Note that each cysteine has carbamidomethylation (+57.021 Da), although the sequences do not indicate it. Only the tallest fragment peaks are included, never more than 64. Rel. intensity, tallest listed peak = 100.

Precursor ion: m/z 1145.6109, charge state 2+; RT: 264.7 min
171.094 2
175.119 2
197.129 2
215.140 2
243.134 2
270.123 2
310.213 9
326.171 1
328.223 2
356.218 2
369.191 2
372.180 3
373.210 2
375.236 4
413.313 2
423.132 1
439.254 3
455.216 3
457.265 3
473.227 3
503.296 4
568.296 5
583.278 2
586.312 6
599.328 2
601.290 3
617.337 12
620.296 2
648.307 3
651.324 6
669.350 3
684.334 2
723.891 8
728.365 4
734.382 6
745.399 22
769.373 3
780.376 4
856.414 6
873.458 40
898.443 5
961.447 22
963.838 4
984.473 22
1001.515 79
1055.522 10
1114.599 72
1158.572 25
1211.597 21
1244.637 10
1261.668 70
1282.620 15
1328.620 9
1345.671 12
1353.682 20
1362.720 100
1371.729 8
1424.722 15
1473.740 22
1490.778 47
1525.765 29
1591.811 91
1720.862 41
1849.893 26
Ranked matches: {"ITLLEETQTFLQQQNQSLR": "99%"}
Modifications: none | Theoretical neutral mass: 2289.1965 Da | Intensity explained: 70% | Bonds covered: 16 of 18 | Neutral mass: 2289.207 Da | Order not shown by the fragments: I1-T2, S17-L18
Assignments:
171.094 2 unassigned
175.119 2 y1
197.129 2 b2-H2O
215.140 2 b2
243.134 2 int. LE
270.123 2 unassigned
310.213 9 b3-H2O
326.171 1 unassigned
328.223 2 b3
356.218 2 int. LLE
369.191 2 unassigned
372.180 3 int. LEE
373.210 2 unassigned
375.236 4 y3
413.313 2 unassigned
423.132 1 unassigned
439.254 3 unassigned
455.216 3 unassigned
457.265 3 int. TLLE
473.227 3 int. LEET
503.296 4 y4
568.296 5 unassigned
583.278 2 unassigned
586.312 6 unassigned
599.328 2 y5-H2O
601.290 3 unassigned
617.337 12 y5
620.296 2 unassigned
648.307 3 unassigned
651.324 6 unassigned
669.350 3 unassigned
684.334 2 unassigned
723.891 8 unassigned
728.365 4 y6-NH3
734.382 6 unassigned
745.399 22 y6
769.373 3 unassigned
780.376 4 unassigned
856.414 6 unassigned
873.458 40 y7
898.443 5 unassigned
961.447 22 unassigned
963.838 4 unassigned
984.473 22 unassigned
1001.515 79 y8
1055.522 10 unassigned
1114.599 72 y9
1158.572 25 unassigned
1211.597 21 unassigned
1244.637 10 y10-NH3
1261.668 70 y10
1282.620 15 unassigned
1328.620 9 unassigned
1345.671 12 unassigned
1353.682 20 unassigned
1362.720 100 y11
1371.729 8 unassigned
1424.722 15 unassigned
1473.740 22 y12-NH3
1490.778 47 y12
1525.765 29 unassigned
1591.811 91 y13
1720.862 41 y14
1849.893 26 y15

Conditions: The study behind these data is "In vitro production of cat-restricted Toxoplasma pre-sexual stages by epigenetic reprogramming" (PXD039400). Species listed for the study: Homo sapiens and Toxoplasma gondii RH. Recorded for this sample: strain: RH AP2XII-1 mAID / AP2XI-2 mAID; material: infected human foreskin fibroblast cells; genotype: AP2XII-1 and AP2XI-2 conditional double knockdown (auxin-inducible degron); treatment: indole-3-acetic acid (AP2 depletion); time: 48 h; medium: DMEM with 10% fetal bovine serum. For digestion, trypsin was used. Instrument: Q Exactive HF.